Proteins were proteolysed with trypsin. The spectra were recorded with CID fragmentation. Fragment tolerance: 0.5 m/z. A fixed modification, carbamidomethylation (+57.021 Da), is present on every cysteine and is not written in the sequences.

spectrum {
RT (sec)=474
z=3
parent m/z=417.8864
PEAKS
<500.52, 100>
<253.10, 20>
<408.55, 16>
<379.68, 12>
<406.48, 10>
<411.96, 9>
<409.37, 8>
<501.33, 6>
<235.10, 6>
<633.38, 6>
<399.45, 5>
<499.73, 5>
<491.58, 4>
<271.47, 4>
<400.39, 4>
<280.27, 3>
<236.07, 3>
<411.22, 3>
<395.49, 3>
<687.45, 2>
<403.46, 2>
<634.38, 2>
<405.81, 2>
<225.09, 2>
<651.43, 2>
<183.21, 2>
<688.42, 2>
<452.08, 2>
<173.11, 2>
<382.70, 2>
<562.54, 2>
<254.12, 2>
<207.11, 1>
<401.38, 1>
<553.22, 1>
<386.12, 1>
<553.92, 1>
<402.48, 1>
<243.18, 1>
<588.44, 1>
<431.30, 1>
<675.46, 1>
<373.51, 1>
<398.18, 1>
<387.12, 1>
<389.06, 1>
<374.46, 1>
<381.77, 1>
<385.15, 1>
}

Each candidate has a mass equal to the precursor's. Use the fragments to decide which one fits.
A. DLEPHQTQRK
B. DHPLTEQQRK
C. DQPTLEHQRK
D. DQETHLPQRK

Chosen: B (DHPLTEQQRK). The b and y ions that match come to 4 for A, 9 for B, 4 for C and 4 for D.

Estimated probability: 99%
Labelled peaks:
m/z 225.09: a2
m/z 235.10: b2-H2O
m/z 253.10: b2
m/z 280.27: y4 2+
m/z 379.68: y9 3+
m/z 395.49: y6 2+
m/z 411.22: b7 2+
m/z 411.96: parent-H2O 3+
m/z 500.52: y8 2+